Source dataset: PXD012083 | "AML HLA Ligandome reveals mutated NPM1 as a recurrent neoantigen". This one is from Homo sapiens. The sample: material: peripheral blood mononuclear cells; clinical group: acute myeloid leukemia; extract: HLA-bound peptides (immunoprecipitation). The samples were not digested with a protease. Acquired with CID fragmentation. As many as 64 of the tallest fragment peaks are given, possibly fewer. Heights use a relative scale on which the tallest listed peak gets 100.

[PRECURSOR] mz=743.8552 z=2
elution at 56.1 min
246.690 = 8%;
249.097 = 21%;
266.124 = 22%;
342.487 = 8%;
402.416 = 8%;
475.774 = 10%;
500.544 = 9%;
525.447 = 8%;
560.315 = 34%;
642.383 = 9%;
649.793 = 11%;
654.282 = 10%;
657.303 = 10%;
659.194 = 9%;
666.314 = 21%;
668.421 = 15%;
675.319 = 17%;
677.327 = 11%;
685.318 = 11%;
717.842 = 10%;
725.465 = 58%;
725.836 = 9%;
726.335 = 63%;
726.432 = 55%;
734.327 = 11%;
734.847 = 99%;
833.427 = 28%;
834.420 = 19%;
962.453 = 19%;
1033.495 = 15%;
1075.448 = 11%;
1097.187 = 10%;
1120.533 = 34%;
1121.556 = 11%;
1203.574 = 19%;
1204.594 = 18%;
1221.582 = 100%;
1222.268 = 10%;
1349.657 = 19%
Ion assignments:
560.315	y6
833.427	y8 +SW
962.453	y9 +E
1033.495	y10 +A
1120.533	y11 +S
1221.582	y12 +T
1349.657	y13 +Q
675.319	y13++
266.124	b2 +HQ
654.282	b6
649.793	b12++
685.318	b13++ +A
1203.574	y12-H2O
666.314	y13-H2O++
249.097	b2-NH3
734.847	precursor-H2O++
ID: HQTSAESWGTGRAV (0.99)
Modifications: none | Formula: C62H95N21O22 | Mass error: -0.1 ppm | Share of listed intensity explained: 55% | Backbone bonds with an ion: 9 of 13 | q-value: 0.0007 | Residues whose order the peaks leave open: S7-W8, G9-R12